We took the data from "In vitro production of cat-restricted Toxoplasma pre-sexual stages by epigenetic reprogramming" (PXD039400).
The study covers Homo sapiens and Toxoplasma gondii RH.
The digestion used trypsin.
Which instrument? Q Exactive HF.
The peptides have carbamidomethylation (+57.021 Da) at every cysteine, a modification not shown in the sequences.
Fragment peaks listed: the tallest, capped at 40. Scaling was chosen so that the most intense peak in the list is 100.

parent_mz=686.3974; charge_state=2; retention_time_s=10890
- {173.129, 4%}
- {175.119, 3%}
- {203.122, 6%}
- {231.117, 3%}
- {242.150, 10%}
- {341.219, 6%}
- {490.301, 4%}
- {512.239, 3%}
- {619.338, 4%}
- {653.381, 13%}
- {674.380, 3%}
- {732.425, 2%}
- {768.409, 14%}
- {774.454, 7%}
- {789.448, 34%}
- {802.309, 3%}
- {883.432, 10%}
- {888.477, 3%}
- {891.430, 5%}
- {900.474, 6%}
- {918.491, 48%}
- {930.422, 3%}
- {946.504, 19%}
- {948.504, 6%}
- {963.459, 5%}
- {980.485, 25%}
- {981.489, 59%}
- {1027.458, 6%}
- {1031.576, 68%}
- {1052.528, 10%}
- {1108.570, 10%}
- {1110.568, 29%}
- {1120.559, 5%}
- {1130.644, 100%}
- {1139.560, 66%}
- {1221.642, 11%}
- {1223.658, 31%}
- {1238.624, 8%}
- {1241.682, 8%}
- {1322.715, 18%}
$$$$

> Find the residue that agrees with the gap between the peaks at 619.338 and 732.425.
Measured gap 113.087 versus residue mass 113.084: a match to leucine or isoleucine (L/I).

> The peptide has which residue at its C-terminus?
It is arginine (R).

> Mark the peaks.
175.12 = y1, 490.30 = y4, 619.34 = y5, 732.43 = y6, 789.45 = y7, 918.49 = y8, 1031.58 = y9, 1130.64 = y10, 242.15 = b2, 341.22 = b3, 900.47 = y8-H2O, 1241.68 = y11-NH3

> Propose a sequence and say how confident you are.
IQVIEGLETLTR - near certain

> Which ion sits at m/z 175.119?
For m/z 175.119, the assignment is y1: the last residue (R), charge 1+.

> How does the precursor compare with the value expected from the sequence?
Theory gives m/z 686.3957; the error is then +2.4 ppm.